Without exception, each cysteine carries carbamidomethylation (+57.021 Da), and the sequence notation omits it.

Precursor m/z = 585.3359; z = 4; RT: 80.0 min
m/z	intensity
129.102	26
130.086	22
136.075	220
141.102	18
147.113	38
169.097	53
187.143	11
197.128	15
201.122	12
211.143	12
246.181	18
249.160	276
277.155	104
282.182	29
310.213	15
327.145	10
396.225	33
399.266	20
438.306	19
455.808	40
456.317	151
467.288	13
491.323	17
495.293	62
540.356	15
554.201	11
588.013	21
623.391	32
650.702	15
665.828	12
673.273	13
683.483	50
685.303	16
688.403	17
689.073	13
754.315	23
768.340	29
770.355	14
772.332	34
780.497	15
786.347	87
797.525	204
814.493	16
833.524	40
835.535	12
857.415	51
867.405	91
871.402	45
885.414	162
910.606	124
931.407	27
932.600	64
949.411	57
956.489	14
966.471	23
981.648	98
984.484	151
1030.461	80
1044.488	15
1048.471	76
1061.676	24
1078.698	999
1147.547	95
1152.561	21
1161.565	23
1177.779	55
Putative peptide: LYLTSHMDTVVPAINVKPIVK
Certainty: 99%
Calculated mass: 2337.3130 Da
Explained intensity: 67%
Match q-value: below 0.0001
Order not shown by the fragments: L1-Y2, L3-V10, V16-K17, P18-I19
Ion assignments: 147.113 is y1 +K, 246.181 is y2 +V, 456.317 is y4 +PI, 683.483 is y6 +VK, 797.525 is y7 +N, 399.266 is y7²⁺, 910.606 is y8 +I, 455.808 is y8²⁺, 981.648 is y9 +A, 491.323 is y9²⁺, 1078.698 is y10 +P, 1177.779 is y11 +V, 277.155 is b2 +LY, 1161.565 is b10, 129.102 is y1-H2O, 130.086 is y1-NH3, 438.306 is y4-H2O, 780.497 is y7-NH3, 1061.676 is y10-NH3, 1044.488 is b9-H2O, 249.160 is a2, 141.102 is PA-CO internal, 169.097 is PA internal, 197.128 is VP internal, 201.122 is TV internal, 211.143 is PI internal, 282.182 is PAI internal, 310.213 is PIV internal, 396.225 is PAIN internal, 495.293 is PAINV internal, 623.391 is PAINVK internal, 136.075 is Y immonium

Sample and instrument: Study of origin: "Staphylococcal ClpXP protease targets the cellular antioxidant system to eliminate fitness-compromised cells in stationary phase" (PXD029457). organism=Staphylococcus aureus. Proteolytic enzyme: trypsin. The data come from Orbitrap Fusion Lumos.